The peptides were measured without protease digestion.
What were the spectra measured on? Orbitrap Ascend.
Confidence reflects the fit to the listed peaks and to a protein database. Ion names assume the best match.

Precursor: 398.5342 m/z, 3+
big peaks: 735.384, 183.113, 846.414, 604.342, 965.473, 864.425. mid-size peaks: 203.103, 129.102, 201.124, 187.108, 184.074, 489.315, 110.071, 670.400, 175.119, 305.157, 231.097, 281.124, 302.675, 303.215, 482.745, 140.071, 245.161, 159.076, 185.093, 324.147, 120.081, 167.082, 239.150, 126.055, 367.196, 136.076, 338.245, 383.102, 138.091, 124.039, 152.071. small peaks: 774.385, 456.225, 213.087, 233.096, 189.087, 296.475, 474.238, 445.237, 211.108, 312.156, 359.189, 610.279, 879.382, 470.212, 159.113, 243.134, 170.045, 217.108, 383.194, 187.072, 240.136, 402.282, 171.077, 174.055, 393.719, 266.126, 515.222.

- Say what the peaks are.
  int(SV-CO) = 159.113; y1 = 175.119; int(SV) = 187.108; a2 = 201.124; int(TE-CO) = 203.103; b2-H2O = 211.108; int(TE-H2O) = 213.087; int(TE) = 231.097; y4²⁺ = 245.161; y5²⁺ = 302.675; y2 = 303.215; b3-H2O = 312.156; y6-H2O²⁺ = 359.189; y3 = 402.282; y8-H2O²⁺ = 474.238; y4 = 489.315; y5 = 604.342; y6 = 735.384; y7-H2O = 846.414; y7 = 864.425; y8 = 965.473

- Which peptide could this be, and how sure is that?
  #1 EVTEMDSVKR [0.99]

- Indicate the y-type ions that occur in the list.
  y1, y2, y3, y4, y5, y6, y7 and y8.

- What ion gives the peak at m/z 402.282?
  m/z 402.282 is identified as y3, representing the last 3 residues (VKR), charge 1+.

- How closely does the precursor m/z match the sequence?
  With a calculated m/z of 398.5325, the error comes to +4.2 ppm.